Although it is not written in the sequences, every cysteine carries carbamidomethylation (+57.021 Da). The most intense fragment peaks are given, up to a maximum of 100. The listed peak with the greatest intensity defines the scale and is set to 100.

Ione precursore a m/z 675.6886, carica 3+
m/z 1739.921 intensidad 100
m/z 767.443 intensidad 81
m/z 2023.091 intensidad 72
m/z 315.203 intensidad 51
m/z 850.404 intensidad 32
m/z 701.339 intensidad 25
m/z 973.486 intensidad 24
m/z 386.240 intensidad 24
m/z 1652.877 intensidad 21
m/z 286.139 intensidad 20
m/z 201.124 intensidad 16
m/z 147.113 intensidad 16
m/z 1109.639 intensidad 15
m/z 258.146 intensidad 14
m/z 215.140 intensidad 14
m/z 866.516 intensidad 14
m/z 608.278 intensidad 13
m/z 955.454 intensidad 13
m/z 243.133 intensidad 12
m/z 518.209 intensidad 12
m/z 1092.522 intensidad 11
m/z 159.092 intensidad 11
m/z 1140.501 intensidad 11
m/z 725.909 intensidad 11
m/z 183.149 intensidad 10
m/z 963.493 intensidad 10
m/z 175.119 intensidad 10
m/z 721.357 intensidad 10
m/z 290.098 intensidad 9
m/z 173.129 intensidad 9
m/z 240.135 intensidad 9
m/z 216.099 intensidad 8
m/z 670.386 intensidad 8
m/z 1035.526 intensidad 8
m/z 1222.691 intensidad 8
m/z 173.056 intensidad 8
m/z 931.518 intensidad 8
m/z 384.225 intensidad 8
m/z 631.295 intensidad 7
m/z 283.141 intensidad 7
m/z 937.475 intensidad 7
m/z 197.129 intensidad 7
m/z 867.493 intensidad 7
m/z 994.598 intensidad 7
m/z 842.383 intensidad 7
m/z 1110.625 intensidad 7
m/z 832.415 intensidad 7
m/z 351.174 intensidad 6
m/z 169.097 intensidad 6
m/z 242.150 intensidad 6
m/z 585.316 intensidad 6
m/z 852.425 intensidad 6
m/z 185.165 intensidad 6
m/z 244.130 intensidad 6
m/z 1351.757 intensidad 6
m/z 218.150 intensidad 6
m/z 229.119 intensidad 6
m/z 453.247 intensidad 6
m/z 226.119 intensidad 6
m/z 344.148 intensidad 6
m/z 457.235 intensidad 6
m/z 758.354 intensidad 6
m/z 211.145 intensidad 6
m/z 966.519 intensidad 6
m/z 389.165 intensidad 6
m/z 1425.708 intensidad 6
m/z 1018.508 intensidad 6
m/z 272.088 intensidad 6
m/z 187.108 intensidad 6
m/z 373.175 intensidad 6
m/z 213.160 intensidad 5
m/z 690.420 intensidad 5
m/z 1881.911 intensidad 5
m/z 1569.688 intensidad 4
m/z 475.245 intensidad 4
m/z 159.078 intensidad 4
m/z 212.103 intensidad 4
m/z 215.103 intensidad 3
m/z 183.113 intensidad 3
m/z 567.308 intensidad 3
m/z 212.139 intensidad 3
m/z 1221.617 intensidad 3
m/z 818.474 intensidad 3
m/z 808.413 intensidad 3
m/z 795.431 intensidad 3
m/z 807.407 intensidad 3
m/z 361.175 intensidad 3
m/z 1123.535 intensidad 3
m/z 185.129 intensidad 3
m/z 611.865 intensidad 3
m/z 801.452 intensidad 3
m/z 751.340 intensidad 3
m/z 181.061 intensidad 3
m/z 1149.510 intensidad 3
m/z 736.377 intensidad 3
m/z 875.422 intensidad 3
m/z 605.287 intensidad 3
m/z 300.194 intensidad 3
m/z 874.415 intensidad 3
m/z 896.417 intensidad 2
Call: N[+0.9840]GISSDVEIDKVPNAVAPAK, 95%
Chemical formula: C87H145N23O32
Calculated monoisotopic mass: 2024.0426 Da
Explained intensity: 53%
Backbone bonds with an ion: 15 of 19
Species: Sordaria macrospora
Measured neutral mass: 2024.044 Da
Order not shown by the fragments: N1-G2, S5-D6, N14-V16
Ion assignments: y17 1739.921; y8 767.443; y3 315.203; y4 386.240; y16 1652.877; b3 286.139; y2-NH3 201.124; y1 147.113; y11 1109.639; a3 258.146; internal EI-CO 215.140; y9 866.516; internal EI 243.133; y14(2+) 725.909; internal SSD 290.098; internal APA 240.135; y7 670.386; b2 173.056; y8(2+) 384.225; internal PNA 283.141; internal VP 197.129; y10 994.598; internal AP 169.097; internal AVA 242.150; internal DK 244.130; y13 1351.757; y2 218.150; internal VE 229.119; internal PNAVA 453.247; internal DVE 344.148; internal SSDV 389.165; internal SSD-H2O 272.088; internal DV-CO 187.108; b4 373.175; internal PN 212.103; internal DV 215.103; y12(2+) 611.865

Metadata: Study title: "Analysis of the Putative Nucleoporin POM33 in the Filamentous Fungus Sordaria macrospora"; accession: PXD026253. In terms of species, the sample is from Sordaria macrospora. Sample details: material: mycelium; medium: biomalt maize medium (BMM), liquid; time: 3 days growth; extract: anti-TagRFP-T pulldown, in-gel tryptic digest. Enzymatic digestion was performed using trypsin. The data come from Q Exactive HF. The software merged each recognised isotope cluster into one peak at charge 1.